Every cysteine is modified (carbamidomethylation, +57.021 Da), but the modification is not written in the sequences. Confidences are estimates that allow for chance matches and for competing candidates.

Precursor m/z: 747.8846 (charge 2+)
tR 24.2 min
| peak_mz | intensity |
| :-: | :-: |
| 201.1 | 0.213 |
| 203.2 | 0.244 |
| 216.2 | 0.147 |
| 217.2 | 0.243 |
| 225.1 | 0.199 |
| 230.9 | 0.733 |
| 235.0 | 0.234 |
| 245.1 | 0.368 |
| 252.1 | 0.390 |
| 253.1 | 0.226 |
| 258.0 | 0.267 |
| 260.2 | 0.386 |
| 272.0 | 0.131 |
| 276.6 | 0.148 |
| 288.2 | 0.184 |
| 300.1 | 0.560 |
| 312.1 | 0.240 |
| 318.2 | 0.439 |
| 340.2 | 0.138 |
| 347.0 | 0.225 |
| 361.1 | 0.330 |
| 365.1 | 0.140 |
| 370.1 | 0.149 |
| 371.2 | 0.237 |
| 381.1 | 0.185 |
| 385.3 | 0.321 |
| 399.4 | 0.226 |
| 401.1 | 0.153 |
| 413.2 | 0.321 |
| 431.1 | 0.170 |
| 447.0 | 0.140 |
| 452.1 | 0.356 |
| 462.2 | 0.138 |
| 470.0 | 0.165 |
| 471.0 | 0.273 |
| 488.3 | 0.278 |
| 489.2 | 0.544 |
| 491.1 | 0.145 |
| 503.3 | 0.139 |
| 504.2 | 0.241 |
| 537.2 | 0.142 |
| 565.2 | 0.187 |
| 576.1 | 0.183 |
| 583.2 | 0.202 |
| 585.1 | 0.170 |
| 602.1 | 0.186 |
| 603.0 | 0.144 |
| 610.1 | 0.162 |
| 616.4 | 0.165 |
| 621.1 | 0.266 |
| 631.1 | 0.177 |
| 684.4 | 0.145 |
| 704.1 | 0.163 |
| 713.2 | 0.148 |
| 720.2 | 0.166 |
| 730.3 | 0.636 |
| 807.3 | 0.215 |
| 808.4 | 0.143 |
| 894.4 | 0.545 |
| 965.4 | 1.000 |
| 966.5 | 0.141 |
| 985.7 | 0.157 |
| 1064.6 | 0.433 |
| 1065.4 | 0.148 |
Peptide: TESIVASSVCASKR
Confidence: near certain, 99%
Formula: C60H107N19O23S
Precursor error: +2.6 ppm
Organism: Bacillus subtilis
Neutral mass: 1493.755 Da
Order not fixed by the main ion series: T1-E2, C10-R14
Peak labels: y9 = 965.4, b2 = 230.9, b3-18 = 300.1, y8 = 894.4, b3 = 318.2, y10 = 1064.6, b4-18 = 413.2, y5 = 621.1, a2 = 203.2, y7 = 807.3, b6-18 = 583.2, b4 = 431.1, y6 = 720.2, y10 M+1 = 1065.4, y7 M+1 = 808.4, y9 M+1 = 966.5

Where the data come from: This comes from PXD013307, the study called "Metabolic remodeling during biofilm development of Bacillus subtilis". The sample analysed here came from Bacillus subtilis subsp. subtilis NCIB 3610 = ATCC 6051 = DSM 10. The sample: strain: NCIB 3610; material: pellicle biofilm cells; time: 28 h. Enzyme: trypsin. The peptide ions were fragmented by HCD. The fragment scans are low resolution (about ±0.5 m/z).